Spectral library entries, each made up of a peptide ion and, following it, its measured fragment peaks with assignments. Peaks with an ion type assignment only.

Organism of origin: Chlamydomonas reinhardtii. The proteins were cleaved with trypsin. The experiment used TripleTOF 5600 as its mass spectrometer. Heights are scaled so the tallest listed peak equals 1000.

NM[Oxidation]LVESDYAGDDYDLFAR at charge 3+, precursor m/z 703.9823
136.078 282 = imm. Y
375.167 1000 = b3+
393.227 565 = y3+
474.235 565 = b4+
506.304 565 = y4+
603.289 282 = b5+
621.340 859 = y5+
784.394 282 = y6+
805.338 565 = b7+
899.431 282 = y7+
1071.477 706 = y9+
1142.515 424 = y10+
Est. probability: 0.99

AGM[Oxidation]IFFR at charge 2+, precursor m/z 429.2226
129.064 59 = b2+
175.117 176 = y1+
276.104 234 = b3+
305.162 117 = y2-NH3+
322.187 117 = y2+
365.190 234 = y5++
397.219 293 = parent-CH4SO++
469.261 1000 = y3+
582.343 883 = y4+
729.377 176 = y5+
Est. probability: 0.99